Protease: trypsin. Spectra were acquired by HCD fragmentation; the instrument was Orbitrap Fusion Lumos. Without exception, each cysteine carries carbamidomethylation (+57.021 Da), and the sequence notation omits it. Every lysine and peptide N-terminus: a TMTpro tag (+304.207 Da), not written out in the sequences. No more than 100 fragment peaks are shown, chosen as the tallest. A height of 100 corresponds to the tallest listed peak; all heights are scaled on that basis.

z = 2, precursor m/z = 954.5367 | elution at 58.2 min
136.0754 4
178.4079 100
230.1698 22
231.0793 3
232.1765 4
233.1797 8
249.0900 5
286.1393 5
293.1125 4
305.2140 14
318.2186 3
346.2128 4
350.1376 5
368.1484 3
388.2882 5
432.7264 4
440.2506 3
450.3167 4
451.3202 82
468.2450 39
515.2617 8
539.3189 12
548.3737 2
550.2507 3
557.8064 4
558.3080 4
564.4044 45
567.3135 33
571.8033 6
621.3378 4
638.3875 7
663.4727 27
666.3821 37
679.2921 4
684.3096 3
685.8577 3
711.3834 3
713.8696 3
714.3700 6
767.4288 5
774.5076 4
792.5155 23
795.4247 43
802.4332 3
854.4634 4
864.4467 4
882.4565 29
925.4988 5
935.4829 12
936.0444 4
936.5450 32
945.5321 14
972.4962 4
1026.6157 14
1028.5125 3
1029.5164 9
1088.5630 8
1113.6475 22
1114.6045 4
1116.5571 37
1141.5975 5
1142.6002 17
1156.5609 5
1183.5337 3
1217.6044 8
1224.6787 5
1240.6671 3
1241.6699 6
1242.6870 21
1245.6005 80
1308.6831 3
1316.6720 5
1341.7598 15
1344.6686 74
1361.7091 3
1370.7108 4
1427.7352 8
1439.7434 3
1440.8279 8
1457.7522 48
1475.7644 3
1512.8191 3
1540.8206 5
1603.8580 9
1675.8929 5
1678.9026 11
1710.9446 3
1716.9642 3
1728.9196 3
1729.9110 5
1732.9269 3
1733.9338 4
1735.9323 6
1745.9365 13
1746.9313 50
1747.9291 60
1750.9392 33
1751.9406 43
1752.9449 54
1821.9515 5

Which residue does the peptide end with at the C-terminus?
That is lysine (K).

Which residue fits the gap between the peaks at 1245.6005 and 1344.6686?
That is a gap of 99.0681, so it matches valine (V) (residue mass 99.0684).

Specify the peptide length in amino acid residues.
11 amino acid residues.

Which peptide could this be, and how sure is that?
M[+31.9898]VVESAYEVIK
Certainty: 90%
Close rivals: n/a

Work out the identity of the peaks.
imm Y	136.0754
int(YE)	293.1125
whole tag	305.2140
a1	440.2506
y1	451.3202
b1	468.2450
a2	539.3189
y2	564.4044
b2	567.3135
a3	638.3875
y3	663.4727
b3	666.3821
a4	767.4288
y4-H2O	774.5076
y4	792.5155
b4	795.4247
a5	854.4634
b5-H2O	864.4467
b5	882.4565
b6-H2O	935.4829
precursor-H2O++	945.5321
y6	1026.6157
a7	1088.5630
y7	1113.6475
b7	1116.5571
a8	1217.6044
y8-H2O	1224.6787
y8	1242.6870
b8	1245.6005
a9	1316.6720
y9	1341.7598
b9	1344.6686
b10-H2O	1439.7434
y10	1440.8279
b10	1457.7522

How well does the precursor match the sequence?
Computed m/z 954.5358, giving +0.9 ppm error.

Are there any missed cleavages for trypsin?
The peptide contains none.

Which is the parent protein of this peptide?
L-lactate dehydrogenase B chain (LDHB, P07195), residues 234 to 244.

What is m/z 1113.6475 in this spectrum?
The signal at m/z 1113.6475 corresponds to y7, namely the last 7 residues (SAYEVIK), charge 1+.